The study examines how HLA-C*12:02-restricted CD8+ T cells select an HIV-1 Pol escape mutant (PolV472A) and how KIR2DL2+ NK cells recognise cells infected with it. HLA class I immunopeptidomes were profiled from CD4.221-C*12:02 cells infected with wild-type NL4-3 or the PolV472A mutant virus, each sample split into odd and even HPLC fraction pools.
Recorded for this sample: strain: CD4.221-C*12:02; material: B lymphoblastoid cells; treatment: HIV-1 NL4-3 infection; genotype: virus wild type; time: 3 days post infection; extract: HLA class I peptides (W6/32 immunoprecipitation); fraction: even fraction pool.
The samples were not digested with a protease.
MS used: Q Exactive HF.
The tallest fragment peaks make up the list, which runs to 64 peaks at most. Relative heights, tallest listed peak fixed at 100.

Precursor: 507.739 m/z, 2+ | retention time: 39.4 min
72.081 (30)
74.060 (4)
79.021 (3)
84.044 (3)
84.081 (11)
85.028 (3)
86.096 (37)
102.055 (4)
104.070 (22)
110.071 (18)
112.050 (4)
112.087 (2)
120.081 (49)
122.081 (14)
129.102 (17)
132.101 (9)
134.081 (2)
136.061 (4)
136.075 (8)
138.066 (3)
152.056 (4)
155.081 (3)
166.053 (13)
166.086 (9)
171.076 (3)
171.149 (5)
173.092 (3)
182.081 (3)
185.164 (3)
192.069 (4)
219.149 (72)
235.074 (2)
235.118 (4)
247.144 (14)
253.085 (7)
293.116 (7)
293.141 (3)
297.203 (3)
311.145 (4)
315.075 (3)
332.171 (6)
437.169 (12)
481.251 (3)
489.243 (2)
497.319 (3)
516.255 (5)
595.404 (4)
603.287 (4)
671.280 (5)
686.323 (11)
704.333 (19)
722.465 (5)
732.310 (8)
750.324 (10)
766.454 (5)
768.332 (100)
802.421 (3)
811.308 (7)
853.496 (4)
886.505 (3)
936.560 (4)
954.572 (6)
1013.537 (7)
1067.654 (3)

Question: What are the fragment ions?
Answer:
mz,ion
166.053,y1
253.085,y2
437.169,y4
671.280,y6
768.332,y7
247.144,b2
102.055,y1-CH4SO
235.074,y2-H2O
704.333,y7-CH4SO
750.324,y7-H2O
219.149,a2
235.118,internal PH
332.171,internal PPH
516.255,internal PPHPS
603.287,internal PPHPSS
72.081,immonium V
110.071,immonium H
120.081,immonium F

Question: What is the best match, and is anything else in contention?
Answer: FVPPHPSSM[Oxidation]
Confidence: near certain, 99%

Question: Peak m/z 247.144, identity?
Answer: m/z 247.144 is b2: the first 2 residues (FV), charge 1+.

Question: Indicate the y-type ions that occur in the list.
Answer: y1, y2, y4, y6 and y7.